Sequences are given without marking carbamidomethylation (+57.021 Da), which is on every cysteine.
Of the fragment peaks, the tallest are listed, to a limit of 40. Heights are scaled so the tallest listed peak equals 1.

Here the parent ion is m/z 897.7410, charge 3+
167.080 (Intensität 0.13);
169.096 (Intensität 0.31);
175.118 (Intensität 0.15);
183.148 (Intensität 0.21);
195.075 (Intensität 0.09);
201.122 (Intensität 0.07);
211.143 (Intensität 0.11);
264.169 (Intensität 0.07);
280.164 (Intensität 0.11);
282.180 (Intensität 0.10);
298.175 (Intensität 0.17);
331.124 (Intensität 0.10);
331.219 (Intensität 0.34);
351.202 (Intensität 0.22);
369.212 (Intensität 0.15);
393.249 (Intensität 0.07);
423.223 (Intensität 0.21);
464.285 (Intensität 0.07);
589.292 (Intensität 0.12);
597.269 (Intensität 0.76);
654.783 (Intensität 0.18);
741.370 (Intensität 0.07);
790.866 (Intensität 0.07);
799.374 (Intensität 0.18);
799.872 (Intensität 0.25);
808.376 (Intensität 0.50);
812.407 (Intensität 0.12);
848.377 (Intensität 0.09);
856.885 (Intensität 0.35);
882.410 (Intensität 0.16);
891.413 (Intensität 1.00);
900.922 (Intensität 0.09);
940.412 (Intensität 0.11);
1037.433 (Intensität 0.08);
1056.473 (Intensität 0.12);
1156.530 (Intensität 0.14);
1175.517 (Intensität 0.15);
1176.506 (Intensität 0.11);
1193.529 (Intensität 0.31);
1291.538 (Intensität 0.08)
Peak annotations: 175.118 y1 +R; 331.219 y2 +R; 169.096 b2 +AP; 282.180 b3 +I; 369.212 b4 +S; 812.407 b8; 1175.517 y11-H3PO4; 264.169 b3-H2O; 351.202 b4-H2O; 464.285 b5-H2O; 280.164 internal-PIS-H2O; 298.175 internal-PIS; 331.124 internal-SQD
Sequence: APISLSQDPSPPLNGS(ph)TTSCGPDRR picked at isotope +1
Match confidence: 80%
Alternatives: none close

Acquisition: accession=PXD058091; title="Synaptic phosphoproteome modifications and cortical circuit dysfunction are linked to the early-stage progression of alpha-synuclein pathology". Sample species: Mus musculus. Conditions of this sample: strain: C57; material: sensorimotor cortex homogenate; treatment: alpha-synuclein preformed fibrils; time: 3 months post-injection; extract: phosphopeptide enrichment (PolyMAC). The enzyme used for digestion was trypsin. Instrument = Orbitrap Fusion Lumos; fragmentation = HCD.